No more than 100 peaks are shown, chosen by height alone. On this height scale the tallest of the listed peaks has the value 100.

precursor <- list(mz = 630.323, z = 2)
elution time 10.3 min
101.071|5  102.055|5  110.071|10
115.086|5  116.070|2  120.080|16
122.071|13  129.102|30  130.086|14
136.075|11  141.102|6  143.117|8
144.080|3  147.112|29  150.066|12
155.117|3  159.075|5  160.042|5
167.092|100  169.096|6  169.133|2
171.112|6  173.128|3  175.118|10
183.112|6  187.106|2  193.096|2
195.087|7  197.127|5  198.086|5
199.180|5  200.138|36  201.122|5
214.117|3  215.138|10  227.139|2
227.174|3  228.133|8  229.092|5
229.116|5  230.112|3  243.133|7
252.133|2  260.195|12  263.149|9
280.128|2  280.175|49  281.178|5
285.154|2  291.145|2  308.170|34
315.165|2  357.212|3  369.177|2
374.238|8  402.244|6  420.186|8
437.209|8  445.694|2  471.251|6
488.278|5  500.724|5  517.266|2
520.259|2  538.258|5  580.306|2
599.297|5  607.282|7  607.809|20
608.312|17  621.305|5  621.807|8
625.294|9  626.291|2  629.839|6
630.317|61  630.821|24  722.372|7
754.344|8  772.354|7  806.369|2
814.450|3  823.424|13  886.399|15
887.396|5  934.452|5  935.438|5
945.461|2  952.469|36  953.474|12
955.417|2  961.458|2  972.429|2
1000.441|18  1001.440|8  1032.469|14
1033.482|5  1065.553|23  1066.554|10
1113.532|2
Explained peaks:
147.11 y1 +K
260.20 y2 +L
374.24 y3 +N
488.28 y4 +N
722.37 y6 +SF
823.42 y7 +T
952.47 y8 +E
1065.55 y9 +L
308.17 b2 +H[+57.0215]L
437.21 b3 +E
538.26 b4 +T
625.29 b5 +S
772.35 b6 +F
886.40 b7 +N
1000.44 b8 +N
500.72 b8^2+
1113.53 b9 +L
129.10 y1-H2O
130.09 y1-NH3
357.21 y3-NH3
471.25 y4-NH3
934.45 y8-H2O
935.44 y8-NH3
607.28 b5-H2O
754.34 b6-H2O
167.09 a1
280.18 a2
621.31 p-H2O^2+
621.81 p-NH3^2+
630.32 p^2+
200.14 int(NL-CO)
215.14 int(LE-CO)
228.13 int(NL)
229.09 int(NN)
243.13 int(LE)
102.06 immonium E
110.07 immonium H
120.08 immonium F
281.18 a2 isotope
630.82 p^2+ isotope
887.40 b7 isotope
953.47 y8 isotope
1001.44 b8 isotope
1066.55 y9 isotope
Peptide candidates:
- H[+57.0215]LETSFNNLK (60%)
- [+57.0215]-HLETSFNNLK (30%)
Species: Dictyostelium discoideum
Measured neutral mass: 1258.631 Da

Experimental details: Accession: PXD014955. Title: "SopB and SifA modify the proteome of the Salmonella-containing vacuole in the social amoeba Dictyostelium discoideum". Species in the dataset: Dictyostelium discoideum and Salmonella enterica subsp. enterica serovar Typhimurium str. 14028S. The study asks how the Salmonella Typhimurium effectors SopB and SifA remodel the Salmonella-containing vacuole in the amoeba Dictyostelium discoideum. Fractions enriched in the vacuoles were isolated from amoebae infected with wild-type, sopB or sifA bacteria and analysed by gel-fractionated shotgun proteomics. Experimental condition: fraction: gel slice 3. Digestion was done with trypsin. Fragmentation was carried out by HCD, with Q Exactive as the instrument.